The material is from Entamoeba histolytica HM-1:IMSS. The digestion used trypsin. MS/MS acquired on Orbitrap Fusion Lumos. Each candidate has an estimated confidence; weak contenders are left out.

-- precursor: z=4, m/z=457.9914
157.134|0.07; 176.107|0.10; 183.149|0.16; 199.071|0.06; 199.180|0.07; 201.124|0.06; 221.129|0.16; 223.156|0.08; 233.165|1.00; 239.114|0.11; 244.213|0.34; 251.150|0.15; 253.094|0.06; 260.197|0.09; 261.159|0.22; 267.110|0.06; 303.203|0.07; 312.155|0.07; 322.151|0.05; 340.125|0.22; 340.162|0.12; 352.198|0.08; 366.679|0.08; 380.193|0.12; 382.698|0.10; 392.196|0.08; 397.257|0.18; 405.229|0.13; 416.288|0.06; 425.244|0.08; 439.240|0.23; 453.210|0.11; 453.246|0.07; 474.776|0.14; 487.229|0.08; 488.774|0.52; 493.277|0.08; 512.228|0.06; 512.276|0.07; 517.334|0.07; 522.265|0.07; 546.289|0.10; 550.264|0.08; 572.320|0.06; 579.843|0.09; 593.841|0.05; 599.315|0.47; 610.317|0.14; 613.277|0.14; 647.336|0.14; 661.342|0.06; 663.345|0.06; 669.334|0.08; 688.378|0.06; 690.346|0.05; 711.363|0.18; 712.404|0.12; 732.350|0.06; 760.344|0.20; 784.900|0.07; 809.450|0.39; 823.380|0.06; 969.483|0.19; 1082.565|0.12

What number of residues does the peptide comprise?
The peptide is 15 residues long.

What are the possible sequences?
1. FLFTTHLC(cam)PLSDHIK | 0.99

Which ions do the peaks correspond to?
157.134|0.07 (unassigned); 176.107|0.10 (unassigned); 183.149|0.16 (unassigned); 199.071|0.06 (unassigned); 199.180|0.07 (unassigned); 201.124|0.06 (unassigned); 221.129|0.16 (unassigned); 223.156|0.08 (unassigned); 233.165|1.00 (a2); 239.114|0.11 (unassigned); 244.213|0.34 (unassigned); 251.150|0.15 (unassigned); 253.094|0.06 (unassigned); 260.197|0.09 (y2); 261.159|0.22 (b2); 267.110|0.06 (unassigned); 303.203|0.07 (unassigned); 312.155|0.07 (unassigned); 322.151|0.05 (internal TTH-H2O); 340.125|0.22 (internal SDH); 340.162|0.12 (internal TTH); 352.198|0.08 (internal THL); 366.679|0.08 (unassigned); 380.193|0.12 (unassigned); 382.698|0.10 (unassigned); 392.196|0.08 (unassigned); 397.257|0.18 (y3); 405.229|0.13 (y7^2); 416.288|0.06 (unassigned); 425.244|0.08 (unassigned); 439.240|0.23 (unassigned); 453.210|0.11 (internal LSDH); 453.246|0.07 (internal TTHL); 474.776|0.14 (unassigned); 487.229|0.08 (internal FTTH); 488.774|0.52 (unassigned); 493.277|0.08 (unassigned); 512.228|0.06 (internal THLC(cam)); 512.276|0.07 (unassigned); 517.334|0.07 (unassigned); 522.265|0.07 (unassigned); 546.289|0.10 (unassigned); 550.264|0.08 (internal PLSDH); 572.320|0.06 (unassigned); 579.843|0.09 (unassigned); 593.841|0.05 (unassigned); 599.315|0.47 (y5); 610.317|0.14 (b5); 613.277|0.14 (unassigned); 647.336|0.14 (unassigned); 661.342|0.06 (unassigned); 663.345|0.06 (internal PLSDHI); 669.334|0.08 (unassigned); 688.378|0.06 (unassigned); 690.346|0.05 (unassigned); 711.363|0.18 (y12^2); 712.404|0.12 (y6); 732.350|0.06 (unassigned); 760.344|0.20 (unassigned); 784.900|0.07 (y13^2); 809.450|0.39 (y7); 823.380|0.06 (unassigned); 969.483|0.19 (y8); 1082.565|0.12 (y9)

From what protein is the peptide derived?
Dolichyl-diphosphooligosaccharide--protein glycosyltransferase subunit 1 (EHI_093790, C4LYH0), residues 125 to 139; it is shared, with other genes numbering 1.

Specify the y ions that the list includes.
y2, y3, y5, y6, y7, y8, y9, y12 and y13.

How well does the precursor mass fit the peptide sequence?
theoretical_mz=457.9908; error=+1.3 ppm.

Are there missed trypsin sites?
No.